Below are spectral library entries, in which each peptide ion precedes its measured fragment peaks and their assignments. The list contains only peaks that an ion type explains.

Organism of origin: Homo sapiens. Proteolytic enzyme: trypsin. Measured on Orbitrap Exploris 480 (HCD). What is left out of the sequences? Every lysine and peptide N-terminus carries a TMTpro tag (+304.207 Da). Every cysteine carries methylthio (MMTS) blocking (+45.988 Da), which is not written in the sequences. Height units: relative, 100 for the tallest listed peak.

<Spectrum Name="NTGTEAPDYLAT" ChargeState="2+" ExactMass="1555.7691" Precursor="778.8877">
<mass>120.066 136.076 173.092 185.092 191.103 213.087 284.124 286.176 305.215 376.151 419.257 447.187 520.306 577.327 650.379 660.364 678.375 789.406 807.417 850.459 860.443 878.454 1090.534</mass>
<RelativeIntensity>9 100 17 17 7 100 19 6 29 31 15 4 11 19 6 16 25 6 78 11 5 76 49</RelativeIntensity>
<ann>"y1" "imm. Y" "y2-H2O" "internal PD-CO" "y2" "internal PD" "internal APD" "y3-H2O" "intact tag" "internal PDY" "b1" "internal APDY" "b2" "b3" "a4" "b4-H2O" "b4" "b5-H2O" "b5" "a6" "b6-H2O" "b6" "b8"</ann>
</Spectrum>
Confidence: 99%

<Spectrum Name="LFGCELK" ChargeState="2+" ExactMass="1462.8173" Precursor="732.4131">
<mass>120.081 305.215 336.069 390.304 418.299 451.320 537.373 564.405 565.368 622.388 743.390 771.384 872.433 899.466 900.432 1013.514 1046.538</mass>
<RelativeIntensity>20 69 8 57 100 56 12 19 28 19 11 13 11 21 21 13 19</RelativeIntensity>
<ann>"imm. F" "intact tag" "internal GCE" "a1" "b1" "y1" "a2" "y2" "b2" "b3" "a4" "b4" "a5" "y5" "b5" "b6" "y6"</ann>
</Spectrum>
Confidence: 99%

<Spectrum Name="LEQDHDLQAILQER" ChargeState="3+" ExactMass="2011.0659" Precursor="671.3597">
<mass>110.071 158.092 175.119 305.215 313.187 418.299 420.242 521.760 545.306 547.341 578.303 658.390 729.427 790.429 857.485 970.570 1068.574 1085.593</mass>
<RelativeIntensity>100 8 31 44 7 27 7 47 7 15 7 12 22 29 15 27 6 12</RelativeIntensity>
<ann>"imm. H" "y1-NH3" "y1" "intact tag" "internal LQA" "b1" "y7-H2O++" "b6++" "y4" "b2" "b7++" "y5" "y6" "b4" "y7" "y8" "y9-NH3" "y9"</ann>
</Spectrum>
Confidence: 99%

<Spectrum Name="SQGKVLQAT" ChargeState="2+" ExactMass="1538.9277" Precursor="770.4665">
<mass>120.066 305.214 364.252 392.247 492.312 505.318 520.305 554.852 577.326 611.394 618.389 675.424 702.483 1020.639</mass>
<RelativeIntensity>15 100 19 77 20 91 57 94 36 78 16 68 18 19</RelativeIntensity>
<ann>"y1" "intact tag" "a1" "b1" "a2" "b4++" "b2" "b5++" "b3" "b6++" "internal QGK" "b7++" "internal GKVL" "y7"</ann>
</Spectrum>
Confidence: 99%